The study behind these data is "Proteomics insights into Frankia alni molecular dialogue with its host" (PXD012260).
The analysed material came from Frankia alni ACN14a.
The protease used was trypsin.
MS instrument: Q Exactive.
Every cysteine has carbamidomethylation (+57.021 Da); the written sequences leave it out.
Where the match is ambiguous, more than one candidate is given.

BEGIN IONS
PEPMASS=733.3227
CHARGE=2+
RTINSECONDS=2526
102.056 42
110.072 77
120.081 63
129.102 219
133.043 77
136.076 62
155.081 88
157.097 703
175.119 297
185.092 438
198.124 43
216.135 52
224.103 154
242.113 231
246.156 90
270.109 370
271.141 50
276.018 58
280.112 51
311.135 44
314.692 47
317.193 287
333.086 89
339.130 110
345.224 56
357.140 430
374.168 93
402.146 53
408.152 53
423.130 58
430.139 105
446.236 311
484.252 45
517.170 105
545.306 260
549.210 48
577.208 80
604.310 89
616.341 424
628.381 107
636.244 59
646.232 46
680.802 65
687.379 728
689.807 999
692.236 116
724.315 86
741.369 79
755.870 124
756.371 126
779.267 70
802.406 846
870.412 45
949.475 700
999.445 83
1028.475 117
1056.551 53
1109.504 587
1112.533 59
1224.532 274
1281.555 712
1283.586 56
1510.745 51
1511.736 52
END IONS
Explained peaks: y1 175.12 | y2 246.16 | y3 317.19 | y4 446.24 | y5 545.31 | y6 616.34 | y7 687.38 | y8 802.41 | y9 949.48 | y10 1109.50 | y11 1224.53 | y12 1281.56 | y13²⁺ 689.81 | b2 185.09 | b3 242.11 | b4 357.14 | b5 517.17 | b7 779.27 | y13-H2O²⁺ 680.80 | b3-H2O 224.10 | b4-H2O 339.13 | b6-H2O 646.23 | a2 157.10 | precursor-H2O²⁺ 724.32 | int. PG 155.08 | int. PGD 270.11 | int. GDC 333.09 | int. PGDC 430.14 | int. PGDCF 577.21 | int. PGDCFD 692.24 | immonium E 102.06 | immonium F 120.08 | immonium C(cam) 133.04
Candidates:
- SPGDCFDAAVEAAR, probability 0.99
Chemical formula: C60H92N18O23S
Intensity explained: 82%
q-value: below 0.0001
Species: Frankia alni
Measured neutral mass: 1464.631 Da